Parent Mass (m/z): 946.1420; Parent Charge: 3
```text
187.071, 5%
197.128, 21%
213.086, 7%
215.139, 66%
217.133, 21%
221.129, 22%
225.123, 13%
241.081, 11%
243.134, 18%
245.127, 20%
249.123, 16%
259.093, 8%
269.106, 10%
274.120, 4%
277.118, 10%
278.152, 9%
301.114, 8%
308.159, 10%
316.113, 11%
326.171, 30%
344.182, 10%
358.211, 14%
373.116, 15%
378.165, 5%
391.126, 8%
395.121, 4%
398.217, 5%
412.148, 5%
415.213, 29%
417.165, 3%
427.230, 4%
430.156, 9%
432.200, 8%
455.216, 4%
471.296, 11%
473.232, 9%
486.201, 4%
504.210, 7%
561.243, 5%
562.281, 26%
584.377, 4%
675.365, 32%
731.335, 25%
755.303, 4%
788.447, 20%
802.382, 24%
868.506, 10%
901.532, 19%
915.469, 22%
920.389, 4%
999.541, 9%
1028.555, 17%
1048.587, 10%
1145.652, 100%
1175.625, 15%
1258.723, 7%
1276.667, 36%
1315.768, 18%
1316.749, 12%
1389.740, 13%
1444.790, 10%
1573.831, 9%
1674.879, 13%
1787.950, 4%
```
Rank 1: EITFENGEELTEEGLPFLILFHMK [0.99]
Mods: none; Calculated monoisotopic mass: 2835.4041 Da; Share of listed intensity explained: 68%; From protein: Endoplasmic reticulum resident protein 44 (ERP44, Q9BS26); Observed mass: 2835.404 Da; Residues whose order the peaks leave open: E1-I2, F4-E8, M23-K24
Interpreted peaks: internal GE 187.071, a2 215.139, internal PF-CO 217.133, internal TF-CO 221.129, b2-H2O 225.123, internal EE-H2O 241.081, b2 243.134, internal PF 245.127, internal TF 249.123, internal EE 259.093, internal HM 269.106, internal FE 277.118, y2 278.152, internal ENG 301.114, internal GEE 316.113, b3-H2O 326.171, b3 344.182, internal LPF 358.211, internal TFE 378.165, internal LFH 398.217, y3 415.213, internal ENGE 430.156, internal LPFL 471.296, b4-H2O 473.232, y4 562.281, internal PFLIL 584.377, y5 675.365, y6 788.447, y7 901.532, b8 920.389, y8 1048.587, y9 1145.652, y10 1258.723, y11 1315.768, y12 1444.790, y13 1573.831, y14 1674.879, y15 1787.950
Probably mixed in: ETC[Carbamidomethyl]LITFLLAGIEC[Carbamidomethyl]PR (2+), giving b3 391.126, y3 432.200, b4 504.210, y4 561.243, y7 802.382, y8 915.469, y9 1028.555, y10 1175.625, y11 1276.667

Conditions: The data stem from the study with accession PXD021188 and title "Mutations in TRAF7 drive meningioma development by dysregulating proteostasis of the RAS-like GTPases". The sample was prepared from Homo sapiens. Sample details: material: primary meningeal cells; extract: tryptic digest, total proteome. enzyme=trypsin. Tandem mass spectra were obtained on Q Exactive HF.